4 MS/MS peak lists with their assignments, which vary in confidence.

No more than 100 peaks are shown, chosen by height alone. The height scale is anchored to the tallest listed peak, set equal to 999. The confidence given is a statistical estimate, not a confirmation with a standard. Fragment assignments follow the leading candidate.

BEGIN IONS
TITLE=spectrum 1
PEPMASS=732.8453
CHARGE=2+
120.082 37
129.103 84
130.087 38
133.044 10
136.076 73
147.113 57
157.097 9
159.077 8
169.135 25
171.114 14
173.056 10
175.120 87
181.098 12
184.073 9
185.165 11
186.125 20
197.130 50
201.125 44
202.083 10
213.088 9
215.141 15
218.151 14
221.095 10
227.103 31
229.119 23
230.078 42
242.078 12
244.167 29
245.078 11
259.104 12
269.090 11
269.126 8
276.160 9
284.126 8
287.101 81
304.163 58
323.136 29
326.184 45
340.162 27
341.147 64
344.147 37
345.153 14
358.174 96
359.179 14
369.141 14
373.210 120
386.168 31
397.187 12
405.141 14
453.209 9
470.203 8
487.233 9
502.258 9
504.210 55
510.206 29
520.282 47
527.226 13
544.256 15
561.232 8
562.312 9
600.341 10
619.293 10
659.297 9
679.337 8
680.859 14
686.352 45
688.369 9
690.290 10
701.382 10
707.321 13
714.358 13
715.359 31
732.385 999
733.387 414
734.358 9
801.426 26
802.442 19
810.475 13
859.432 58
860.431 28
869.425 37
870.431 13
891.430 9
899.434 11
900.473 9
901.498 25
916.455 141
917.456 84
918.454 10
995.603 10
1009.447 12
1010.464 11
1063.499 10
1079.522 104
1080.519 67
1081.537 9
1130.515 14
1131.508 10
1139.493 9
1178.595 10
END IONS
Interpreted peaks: 916.455 [y8]; 373.210 [y3]; 1079.522 [y9]; 358.174 [a4]; 917.456 [y8 iso1]; 129.103 [y1-H2O]; 287.101 [b3]; 136.076 [imm. Y]; 1080.519 [y9 iso1]; 859.432 [y7]; 147.113 [y1]; 520.282 [y4]; 130.087 [y1-NH3]; 120.082 [imm. F]; 386.168 [b4]; 860.431 [y7 iso1]; 340.162 [PNQ internal]; 369.141 [b4-NH3]; 359.179 [a4 iso1]; 397.187 [GPNQ internal]; 259.104 [a3]; 899.434 [y8-NH3]; 269.090 [b3-H2O]; 173.056 [b2]; 918.454 [y8 iso2]; 1178.595 [y10]; 487.233 [PNQF internal]; 276.160 [y2]; 502.258 [y4-H2O]; 269.126 [GPN internal]
Match: GN(+0.98)NVYGPNQFPEK
Assignment confidence: 98%
Alternative assignments: n/a
Order not fixed by the main ion series: G1-N2, P7-Q9

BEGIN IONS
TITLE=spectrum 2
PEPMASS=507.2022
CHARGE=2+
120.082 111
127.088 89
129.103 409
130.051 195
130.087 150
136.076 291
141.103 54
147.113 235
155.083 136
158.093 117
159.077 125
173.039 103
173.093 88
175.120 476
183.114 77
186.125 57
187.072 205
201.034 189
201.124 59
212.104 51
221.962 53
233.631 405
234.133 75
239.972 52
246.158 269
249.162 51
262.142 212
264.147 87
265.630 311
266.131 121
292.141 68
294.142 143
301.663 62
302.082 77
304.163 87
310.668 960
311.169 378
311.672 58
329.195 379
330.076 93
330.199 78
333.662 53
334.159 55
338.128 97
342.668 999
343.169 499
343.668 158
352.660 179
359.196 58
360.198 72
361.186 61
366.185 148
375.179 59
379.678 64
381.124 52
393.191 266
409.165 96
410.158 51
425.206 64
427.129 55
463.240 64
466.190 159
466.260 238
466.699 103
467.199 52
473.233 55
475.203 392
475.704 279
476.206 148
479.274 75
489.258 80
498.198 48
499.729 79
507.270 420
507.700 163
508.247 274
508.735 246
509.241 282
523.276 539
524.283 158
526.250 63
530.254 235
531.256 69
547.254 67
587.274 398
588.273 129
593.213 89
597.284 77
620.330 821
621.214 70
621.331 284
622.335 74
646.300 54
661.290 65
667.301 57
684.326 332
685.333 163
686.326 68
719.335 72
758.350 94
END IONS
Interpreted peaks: 342.668 [y6²⁺]; 310.668 [y6-CH4SO²⁺]; 620.330 [y6-CH4SO]; 523.276 [y5-CH4SO]; 343.169 [y6²⁺ iso1]; 175.120 [y1]; 233.631 [y4-CH4SO²⁺]; 587.274 [y5]; 475.203 [p-CH4SO²⁺]; 329.195 [y3-CH4SO]; 311.169 [y6-CH4SO²⁺ iso1]; 684.326 [y6]; 265.630 [y4²⁺]; 621.331 [y6-CH4SO iso1]; 475.704 [p-CH4SO²⁺ iso1]; 246.158 [y2]; 393.191 [y3]; 530.254 [y4]; 262.142 [y5-CH4SO²⁺]; 201.034 [b2]; 685.333 [y6 iso1]; 343.668 [y6²⁺ iso2]; 524.283 [y5-CH4SO iso1]; 476.206 [p-CH4SO²⁺ iso2]; 294.142 [y5²⁺]; 588.273 [y5 iso1]; 266.131 [y4²⁺ iso1]; 158.093 [y1-NH3]; 173.039 [a2]; 330.076 [b3]; 593.213 [a6]; 330.199 [y3-CH4SO iso1]; 302.082 [a3]; 234.133 [y4-CH4SO²⁺ iso1]; 622.335 [y6-CH4SO iso2]; 621.214 [b6]; 531.256 [y4 iso1]; 292.141 [PGH internal]; 311.672 [y6-CH4SO²⁺ iso2]; 667.301 [y6-NH3]; 427.129 [b4]; 334.159 [y6-NH3²⁺]; 498.198 [p-H2O²⁺]
Match: C(+39.99)GEPGHM(+15.99)AR
Assignment confidence: 75%
Alternative assignments: n/a

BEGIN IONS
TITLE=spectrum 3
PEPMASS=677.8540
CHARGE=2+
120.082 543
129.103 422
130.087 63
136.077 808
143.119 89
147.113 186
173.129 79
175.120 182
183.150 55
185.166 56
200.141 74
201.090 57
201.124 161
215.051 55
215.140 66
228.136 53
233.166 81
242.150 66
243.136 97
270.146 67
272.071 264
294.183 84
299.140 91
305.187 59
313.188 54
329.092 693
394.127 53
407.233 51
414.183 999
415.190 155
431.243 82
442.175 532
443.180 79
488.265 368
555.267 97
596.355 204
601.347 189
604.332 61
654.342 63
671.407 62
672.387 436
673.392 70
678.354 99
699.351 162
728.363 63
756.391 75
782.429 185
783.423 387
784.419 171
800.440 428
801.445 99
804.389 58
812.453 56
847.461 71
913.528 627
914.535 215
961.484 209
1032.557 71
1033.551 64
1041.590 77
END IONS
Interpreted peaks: 414.183 [a5]; 329.092 [b4]; 913.528 [y8]; 120.082 [imm. F]; 442.175 [b5]; 672.387 [y6]; 800.440 [y7]; 129.103 [y1-H2O]; 783.423 [y7-NH3]; 488.265 [y4]; 272.071 [b3]; 914.535 [y8 iso1]; 601.347 [y5]; 147.113 [y1]; 415.190 [a5 iso1]; 801.445 [y7 iso1]; 555.267 [b6]; 294.183 [y2]; 431.243 [y3]; 443.180 [b5 iso1]; 673.392 [y6 iso1]; 242.150 [IQ internal]; 130.087 [y1-NH3]; 215.051 [b2]; 313.188 [IQA internal]; 228.136 [GGI internal]
Match: C(+39.99)AGGIIQAIGHFK
Assignment confidence: 75%
Alternative assignments: n/a

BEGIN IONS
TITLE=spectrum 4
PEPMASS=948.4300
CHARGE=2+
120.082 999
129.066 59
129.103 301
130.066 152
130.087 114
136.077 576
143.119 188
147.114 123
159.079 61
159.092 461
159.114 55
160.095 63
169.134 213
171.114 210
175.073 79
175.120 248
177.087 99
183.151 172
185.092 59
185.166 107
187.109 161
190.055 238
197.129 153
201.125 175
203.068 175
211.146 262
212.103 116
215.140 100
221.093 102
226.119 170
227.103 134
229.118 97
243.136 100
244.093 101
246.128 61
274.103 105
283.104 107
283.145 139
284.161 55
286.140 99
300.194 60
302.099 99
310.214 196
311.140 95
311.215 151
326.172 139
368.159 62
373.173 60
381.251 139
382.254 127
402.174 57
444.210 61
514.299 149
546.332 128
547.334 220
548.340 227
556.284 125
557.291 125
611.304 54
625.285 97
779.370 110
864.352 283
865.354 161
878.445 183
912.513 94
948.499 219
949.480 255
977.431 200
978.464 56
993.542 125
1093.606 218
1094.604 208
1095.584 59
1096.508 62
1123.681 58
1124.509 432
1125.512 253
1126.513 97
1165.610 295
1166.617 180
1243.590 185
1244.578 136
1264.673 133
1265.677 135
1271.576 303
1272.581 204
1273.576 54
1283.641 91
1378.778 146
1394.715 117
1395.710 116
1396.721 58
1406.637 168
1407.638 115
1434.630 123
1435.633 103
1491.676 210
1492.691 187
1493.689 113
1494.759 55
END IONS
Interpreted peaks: 120.082 [imm. F]; 136.077 [imm. Y]; 1124.509 [b9]; 1271.576 [b10]; 864.352 [b7]; 1125.512 [b9 iso1]; 1491.676 [b12]; 1272.581 [b10 iso1]; 977.431 [b8]; 1492.691 [b12 iso1]; 1406.637 [a11]; 865.354 [b7 iso1]; 1434.630 [b11]; 1407.638 [a11 iso1]; 1493.689 [b12 iso2]; 274.103 [y3-H2O]; 1435.633 [b11 iso1]; 286.140 [GID internal]; 177.087 [y2]; 625.285 [y6]; 1126.513 [b9 iso2]; 1096.508 [a9]; 368.159 [FYG internal]; 159.079 [y2-H2O]; 444.210 [y5-H2O]; 373.173 [GIDS internal]; 1273.576 [b10 iso2]
Match: TNDRFDDLFFYGIDSA
Assignment confidence: 99%
Alternative assignments: n/a
Order not fixed by the main ion series: T1-D7, I13-D14, S15-A16

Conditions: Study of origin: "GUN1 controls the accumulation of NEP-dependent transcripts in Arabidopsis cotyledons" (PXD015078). This one is from Arabidopsis thaliana. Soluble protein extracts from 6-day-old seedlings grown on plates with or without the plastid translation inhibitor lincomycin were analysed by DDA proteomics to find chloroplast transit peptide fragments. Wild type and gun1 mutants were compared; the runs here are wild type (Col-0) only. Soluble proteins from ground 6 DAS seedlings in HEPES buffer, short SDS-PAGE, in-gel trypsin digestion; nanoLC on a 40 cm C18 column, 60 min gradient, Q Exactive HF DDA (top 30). Proteolytic enzyme: trypsin.